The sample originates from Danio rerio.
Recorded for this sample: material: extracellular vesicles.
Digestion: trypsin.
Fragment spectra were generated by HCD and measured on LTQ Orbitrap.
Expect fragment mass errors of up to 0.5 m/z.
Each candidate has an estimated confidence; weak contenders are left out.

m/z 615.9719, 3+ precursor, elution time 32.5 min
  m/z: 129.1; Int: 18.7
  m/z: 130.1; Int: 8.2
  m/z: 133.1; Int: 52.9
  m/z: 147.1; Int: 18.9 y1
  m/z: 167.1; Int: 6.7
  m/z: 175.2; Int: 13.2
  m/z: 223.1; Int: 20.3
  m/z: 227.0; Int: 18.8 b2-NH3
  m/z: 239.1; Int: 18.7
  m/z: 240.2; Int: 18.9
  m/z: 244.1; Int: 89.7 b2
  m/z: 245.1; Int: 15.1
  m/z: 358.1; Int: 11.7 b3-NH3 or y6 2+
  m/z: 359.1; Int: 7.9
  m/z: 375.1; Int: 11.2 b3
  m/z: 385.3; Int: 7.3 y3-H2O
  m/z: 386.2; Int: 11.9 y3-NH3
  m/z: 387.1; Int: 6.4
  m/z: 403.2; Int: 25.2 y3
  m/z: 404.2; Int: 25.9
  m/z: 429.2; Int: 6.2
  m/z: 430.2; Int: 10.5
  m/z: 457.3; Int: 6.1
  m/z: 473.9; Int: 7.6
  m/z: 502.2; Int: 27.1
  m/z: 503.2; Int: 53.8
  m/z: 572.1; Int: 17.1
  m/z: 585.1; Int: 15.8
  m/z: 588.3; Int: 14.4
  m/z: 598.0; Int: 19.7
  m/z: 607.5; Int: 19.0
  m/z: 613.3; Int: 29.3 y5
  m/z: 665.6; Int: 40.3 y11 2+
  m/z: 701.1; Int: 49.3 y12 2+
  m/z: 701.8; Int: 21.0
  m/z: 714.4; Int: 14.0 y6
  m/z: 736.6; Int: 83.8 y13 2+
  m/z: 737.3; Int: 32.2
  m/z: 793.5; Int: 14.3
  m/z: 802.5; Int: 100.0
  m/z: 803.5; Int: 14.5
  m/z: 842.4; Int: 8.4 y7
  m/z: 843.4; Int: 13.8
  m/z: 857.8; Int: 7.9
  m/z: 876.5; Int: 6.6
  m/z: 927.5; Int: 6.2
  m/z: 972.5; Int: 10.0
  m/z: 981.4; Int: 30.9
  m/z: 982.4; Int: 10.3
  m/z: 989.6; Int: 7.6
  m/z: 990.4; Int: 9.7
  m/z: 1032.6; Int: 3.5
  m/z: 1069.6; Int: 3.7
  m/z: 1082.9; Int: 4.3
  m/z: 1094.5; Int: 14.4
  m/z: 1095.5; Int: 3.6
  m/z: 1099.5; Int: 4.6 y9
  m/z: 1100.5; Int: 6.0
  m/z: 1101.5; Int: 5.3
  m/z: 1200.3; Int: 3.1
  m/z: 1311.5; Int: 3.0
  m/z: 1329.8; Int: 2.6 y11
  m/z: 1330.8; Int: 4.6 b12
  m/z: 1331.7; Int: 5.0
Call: DQMAATEQEKTPLQQK
Certainty: secure
Modifications: none
Formula: C76H128N22O29S
Mass error: +0.0 ppm
Intensity explained: 37%
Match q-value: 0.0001